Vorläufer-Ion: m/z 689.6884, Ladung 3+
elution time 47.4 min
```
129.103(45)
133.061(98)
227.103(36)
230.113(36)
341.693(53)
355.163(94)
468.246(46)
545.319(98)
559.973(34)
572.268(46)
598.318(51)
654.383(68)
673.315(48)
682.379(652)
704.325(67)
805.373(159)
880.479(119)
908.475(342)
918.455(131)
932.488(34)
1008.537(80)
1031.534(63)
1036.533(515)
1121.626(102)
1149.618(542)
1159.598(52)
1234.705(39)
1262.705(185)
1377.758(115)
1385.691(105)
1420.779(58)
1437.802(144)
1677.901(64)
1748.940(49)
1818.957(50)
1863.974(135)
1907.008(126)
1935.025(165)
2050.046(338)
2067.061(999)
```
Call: RQLFHPEQLITGKEDAAN
Match confidence: about even, 50%
Other candidates: RQIFHPEQLITGKEDAAN - about even, 50%
Leucine and isoleucine cannot be told apart here.
Neutral mass: 2066.043 Da
Fragment matches for the first candidate: 133.061 is y1; 227.103 is internal PE; 341.693 is b5²⁺; 355.163 is internal PEQ; 468.246 is internal PEQL; 545.319 is b4; 654.383 is a5; 682.379 is b5; 704.325 is y7; 805.373 is y8; 880.479 is a7; 908.475 is b7; 918.455 is y9; 932.488 is b16²⁺; 1008.537 is a8; 1031.534 is y10; 1036.533 is b8; 1121.626 is a9; 1149.618 is b9; 1159.598 is y11; 1234.705 is a10; 1262.705 is b10; 1385.691 is y13; 1420.779 is b12; 1677.901 is b14; 1863.974 is b16; 1907.008 is a17; 1935.025 is b17; 2067.061 is parent

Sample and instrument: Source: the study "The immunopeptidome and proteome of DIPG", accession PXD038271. The sample was prepared from Homo sapiens. Immunopeptidomics of patient-derived diffuse intrinsic pontine glioma (DIPG) cell lines to find HLA class I-presented peptide targets for immunotherapy. Four HLA-A*02:01-positive cell lines were lysed and HLA complexes captured sequentially, first with the anti-HLA-A2 antibody BB7.2, then with the pan class I antibody W6/32, giving one run per antibody per line. Sample details: strain: SU-DIPG35; material: cultured cells; health: diffuse intrinsic pontine glioma; medium: tumor stem medium; extract: HLA-A2 peptide pull-down (BB7.2); method: Q Exactive Plus, nanoLC-MS/MS DDA. Peptides analyzed as is, no protease digest.